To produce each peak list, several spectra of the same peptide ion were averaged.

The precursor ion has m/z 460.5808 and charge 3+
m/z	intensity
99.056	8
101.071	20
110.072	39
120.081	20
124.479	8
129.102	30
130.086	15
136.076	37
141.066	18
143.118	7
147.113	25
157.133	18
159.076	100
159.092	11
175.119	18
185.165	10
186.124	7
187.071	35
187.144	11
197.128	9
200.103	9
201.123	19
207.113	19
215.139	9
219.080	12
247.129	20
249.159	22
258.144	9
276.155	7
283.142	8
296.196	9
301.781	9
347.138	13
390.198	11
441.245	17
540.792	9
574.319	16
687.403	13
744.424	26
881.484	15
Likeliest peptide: DALAQHGIALNEK, probability 99%
Modified residues: none | Formula: C59H98N18O20 | Protein match: HTH-type transcriptional regulator AscG (ascG, P24242) | Species: Escherichia coli
Explained peaks: 101.07 (immonium Q) | 110.07 (immonium H) | 129.10 (y1-H2O) | 130.09 (y1-NH3) | 147.11 (y1) | 159.08 (a2) | 187.07 (b2) | 200.10 (internal AQ) | 258.14 (y2-H2O) | 276.16 (y2) | 390.20 (y3) | 441.25 (y8^2) | 540.79 (y10^2) | 574.32 (y5) | 687.40 (y6) | 744.42 (y7) | 881.48 (y8)

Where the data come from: Source organism: Escherichia coli. Dissociation method: HCD.